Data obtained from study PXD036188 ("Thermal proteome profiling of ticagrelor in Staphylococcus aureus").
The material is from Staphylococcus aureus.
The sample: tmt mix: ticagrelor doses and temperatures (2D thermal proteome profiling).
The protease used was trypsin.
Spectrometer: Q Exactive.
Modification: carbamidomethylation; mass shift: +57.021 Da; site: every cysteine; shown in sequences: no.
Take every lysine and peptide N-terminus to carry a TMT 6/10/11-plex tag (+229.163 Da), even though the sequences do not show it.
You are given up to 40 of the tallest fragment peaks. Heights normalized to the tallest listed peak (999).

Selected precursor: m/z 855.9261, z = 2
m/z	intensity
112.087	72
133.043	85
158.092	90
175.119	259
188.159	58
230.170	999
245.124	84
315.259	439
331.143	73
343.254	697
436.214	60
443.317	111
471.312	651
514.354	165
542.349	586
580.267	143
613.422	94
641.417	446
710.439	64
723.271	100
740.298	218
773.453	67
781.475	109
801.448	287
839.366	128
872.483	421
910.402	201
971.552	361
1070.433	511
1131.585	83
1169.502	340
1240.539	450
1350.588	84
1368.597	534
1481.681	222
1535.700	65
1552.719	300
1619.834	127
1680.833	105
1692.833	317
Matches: {"LQAVCAVCGSSSSR": "confident, 99%"}
Molecular formula: C65[13C]4H120N21[15N]O24S2 | Bonds covered: 10 of 13 | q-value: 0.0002 | From protein: Thymidine kinase (tdk, P65230) | Protein's organism: Staphylococcus aureus | Precursor neutral mass: 1709.838 Da
Peak labels:
| m/z | ion |
|---|---|
| 175.119 | y(1) |
| 436.214 | y(4) |
| 580.267 | y(6) |
| 740.298 | y(7) |
| 839.366 | y(8) |
| 910.402 | y(9) |
| 1070.433 | y(10) |
| 1169.502 | y(11) |
| 1240.539 | y(12) |
| 1368.597 | y(13) |
| 343.254 | b(1) |
| 471.312 | b(2) |
| 542.349 | b(3) |
| 641.417 | b(4) |
| 801.448 | b(5) |
| 872.483 | b(6) |
| 971.552 | b(7) |
| 1131.585 | b(8) |
| 158.092 | y(1)-NH3 |
| 245.124 | y(2)-NH3 |
| 723.271 | y(7)-NH3 |
| 1350.588 | y(13)-H2O |
| 315.259 | a(1) |
| 443.317 | a(2) |
| 514.354 | a(3) |
| 613.422 | a(4) |
| 773.453 | a(5) |
| 331.143 | AVC internal |
| 112.087 | immonium R-NH3 |
| 133.043 | immonium C(cam) |
| 230.170 | tag ion |